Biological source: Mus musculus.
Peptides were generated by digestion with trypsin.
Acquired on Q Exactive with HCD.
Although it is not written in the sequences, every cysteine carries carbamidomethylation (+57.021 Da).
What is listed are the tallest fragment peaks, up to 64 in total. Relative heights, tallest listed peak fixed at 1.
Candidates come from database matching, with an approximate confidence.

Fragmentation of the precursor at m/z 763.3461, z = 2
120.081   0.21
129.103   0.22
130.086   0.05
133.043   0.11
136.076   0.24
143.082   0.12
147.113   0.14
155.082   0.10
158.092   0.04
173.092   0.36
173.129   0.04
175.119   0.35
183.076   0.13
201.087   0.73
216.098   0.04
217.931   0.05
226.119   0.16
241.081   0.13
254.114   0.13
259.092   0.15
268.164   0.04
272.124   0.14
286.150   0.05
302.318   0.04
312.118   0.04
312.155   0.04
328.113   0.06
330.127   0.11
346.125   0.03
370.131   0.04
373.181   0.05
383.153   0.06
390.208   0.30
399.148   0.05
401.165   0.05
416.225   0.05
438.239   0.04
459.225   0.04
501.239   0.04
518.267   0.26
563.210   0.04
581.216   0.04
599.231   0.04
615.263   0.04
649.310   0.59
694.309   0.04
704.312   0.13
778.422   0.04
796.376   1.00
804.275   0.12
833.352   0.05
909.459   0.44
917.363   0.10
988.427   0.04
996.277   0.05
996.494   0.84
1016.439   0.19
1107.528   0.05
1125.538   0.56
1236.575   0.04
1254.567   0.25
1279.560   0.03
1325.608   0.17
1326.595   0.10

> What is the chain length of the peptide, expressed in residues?
The peptide has 13 residues.

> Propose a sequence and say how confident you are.
1) EAAEESLFMQSQR (confident)

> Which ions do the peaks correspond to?
796.376: y6, 996.494: y8, 201.087: b2, 649.310: y5, 1125.538: y9, 909.459: y7, 173.092: a2, 175.119: y1, 390.208: y3, 518.267: y4, 1254.567: y10, 120.081: immonium F, 1325.608: y11, 259.092: EE internal, 272.124: b3, 241.081: EE-H2O internal, 254.114: b3-H2O, 183.076: b2-H2O, 143.082: AA internal, 330.127: AEE internal, 328.113: EES-H2O internal, 383.153: b4-H2O, 1107.528: y9-H2O, 373.181: y3-NH3, 401.165: b4, 286.150: y2-NH3, 158.092: y1-NH3, 1236.575: y10-H2O, 216.098: QS internal, 501.239: y4-NH3, 312.118: AEE-H2O internal, 599.231: b6-H2O, 346.125: EES internal

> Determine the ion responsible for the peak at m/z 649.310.
The ion y5 gives the peak at m/z 649.310; it corresponds to the last 5 residues (MQSQR), charge 1+.

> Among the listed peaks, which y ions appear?
y1, y3, y4, y5, y6, y7, y8, y9, y10 and y11.

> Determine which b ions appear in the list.
b2, b3 and b4.